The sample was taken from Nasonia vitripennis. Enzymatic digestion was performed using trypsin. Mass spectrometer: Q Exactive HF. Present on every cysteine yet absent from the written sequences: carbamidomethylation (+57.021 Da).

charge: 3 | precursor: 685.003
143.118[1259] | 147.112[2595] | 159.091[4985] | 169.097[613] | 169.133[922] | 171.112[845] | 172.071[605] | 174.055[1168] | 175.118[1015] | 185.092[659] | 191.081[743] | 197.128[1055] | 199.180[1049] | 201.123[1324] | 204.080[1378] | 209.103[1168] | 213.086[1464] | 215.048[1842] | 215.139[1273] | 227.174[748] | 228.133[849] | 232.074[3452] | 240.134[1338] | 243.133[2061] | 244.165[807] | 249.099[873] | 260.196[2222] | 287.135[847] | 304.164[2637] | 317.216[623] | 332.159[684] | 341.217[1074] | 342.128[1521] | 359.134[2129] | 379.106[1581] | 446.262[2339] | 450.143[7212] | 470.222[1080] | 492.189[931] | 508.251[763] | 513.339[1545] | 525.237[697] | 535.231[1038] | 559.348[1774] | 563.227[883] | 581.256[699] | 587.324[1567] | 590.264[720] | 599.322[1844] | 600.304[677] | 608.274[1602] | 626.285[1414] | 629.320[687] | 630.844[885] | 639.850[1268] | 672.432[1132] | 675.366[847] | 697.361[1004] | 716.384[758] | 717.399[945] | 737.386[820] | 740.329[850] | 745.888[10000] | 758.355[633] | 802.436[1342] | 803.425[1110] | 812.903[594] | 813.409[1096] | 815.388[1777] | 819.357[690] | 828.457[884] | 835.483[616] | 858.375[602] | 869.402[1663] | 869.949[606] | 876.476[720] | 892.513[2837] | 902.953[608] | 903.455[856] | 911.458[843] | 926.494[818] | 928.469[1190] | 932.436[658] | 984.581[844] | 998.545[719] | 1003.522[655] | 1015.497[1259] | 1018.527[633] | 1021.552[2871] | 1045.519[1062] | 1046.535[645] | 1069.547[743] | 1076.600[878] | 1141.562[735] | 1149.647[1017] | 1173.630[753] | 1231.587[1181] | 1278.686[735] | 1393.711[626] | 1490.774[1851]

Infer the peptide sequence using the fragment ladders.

Precursor neutral mass is 2051.987 Da (m/z 685.003, charge state 3+).

y series (read from the C-terminus; start 19.018, water plus a proton):
y1 147.112: +128.094 = K
y2 260.196: +113.084 = L/I
y 446.262: +186.066 = possibly W, or A + D, or E + G (order not shown)
y 559.348: +113.086 = L/I
y 672.432: +113.084 = L/I
y 835.483: +163.051 = Y
y 892.513: +57.030 = G
y 1021.552: +129.039 = E
y 1149.647: +128.095 = K
y 1278.686: +129.039 = E
y 1393.711: +115.025 = D
y 1490.774: +97.063 = P
Remaining mass between the last y ion and MH+: 562.22 = an unassigned stretch

From a start of one proton (1.007), the b ions read from the N-terminal end:
b2 232.074: +231.067 = possibly A + C(+57.02) (order not shown)
b 450.143: +218.069 = possibly A + M(+15.99), or M + S (order not shown)
b 563.227: +113.084 = L/I

That gives {231.067}{218.069}LPDEKEGYLL{186.066}LK; these steps do not settle the rest. Any L could be I.

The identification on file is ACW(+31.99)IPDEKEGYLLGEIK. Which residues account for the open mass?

231.067: AC(+57.02), 231.068 by calculation
218.069: W(+31.99), 218.069 by calculation
186.066: GE, 186.064 by calculation
Its calculated mass is 2051.987 Da, and the precursor gives 2051.987.

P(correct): 90%
Labelled peaks: 147.11 y1, 260.20 y2, 446.26 y4, 559.35 y5, 672.43 y6, 835.48 y7, 892.51 y8, 1021.55 y9, 1149.65 y10, 1278.69 y11, 639.85 y11++, 1393.71 y12, 697.36 y12++, 1490.77 y13, 745.89 y13++, 802.44 y14++, 911.46 y15++, 232.07 b2, 450.14 b3, 563.23 b4, 630.84 y11-H2O++, 902.95 y15-NH3++, 204.08 a2, 535.23 a4, 143.12 internal LG-CO, 171.11 internal LG, 185.09 internal PD-CO, 199.18 internal LL-CO, 213.09 internal PD, 215.14 internal EI-CO, 227.17 internal LL, 243.13 internal EI, 304.16 internal W(+31.99)I-CO, 332.16 internal W(+31.99)I, 342.13 internal PDE, 379.11 internal CW(+31.99), 470.22 internal PDEK, 492.19 internal CW(+31.99)I, 159.09 imm. W, 903.46 y15-NH3++ M+1